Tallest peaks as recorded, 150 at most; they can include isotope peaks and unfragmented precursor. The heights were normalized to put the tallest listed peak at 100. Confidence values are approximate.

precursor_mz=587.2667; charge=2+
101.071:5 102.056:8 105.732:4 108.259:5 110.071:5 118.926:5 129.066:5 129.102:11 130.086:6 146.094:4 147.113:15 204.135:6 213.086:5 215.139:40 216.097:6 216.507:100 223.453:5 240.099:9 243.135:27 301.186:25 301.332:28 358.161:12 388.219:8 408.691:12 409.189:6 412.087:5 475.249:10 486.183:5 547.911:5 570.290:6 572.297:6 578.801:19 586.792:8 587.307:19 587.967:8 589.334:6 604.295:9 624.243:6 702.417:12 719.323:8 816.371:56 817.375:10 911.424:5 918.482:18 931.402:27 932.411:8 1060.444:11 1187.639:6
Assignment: LEDPDESSPGK
Reliability: very strong
Next best: n/a
Formula: C48H76N12O22
Theoretical neutral mass: 1172.5197 Da
Error: -0.7 ppm
Intensity explained: 50%
Protein: Raftlin-2 (Rftn2, Q8CHX7)
Measured neutral mass: 1172.519 Da
Peaks accounted for: y1 147.113, y2 204.135, y3 301.186, y4 388.219, y5 475.249, y6 604.295, y7 719.323, y8 816.371, y8++ 408.691, y9 931.402, y10 1060.444, b2 243.135, b3 358.161, y1-H2O 129.102, y1-NH3 130.086, a2 215.139, internal DP 213.086, imm. E 102.056, y8 isotope 817.375, y9 isotope 932.411

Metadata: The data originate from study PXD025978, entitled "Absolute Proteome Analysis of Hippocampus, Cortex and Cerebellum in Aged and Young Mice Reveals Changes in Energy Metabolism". Biological source: Mus musculus. Experimental condition: strain: C57BL/10J; extract: SDS lysate, MED FASP LysC and trypsin digest. The digest was prepared with trypsin. Note that the data were acquired on Q Exactive HF with HCD fragmentation.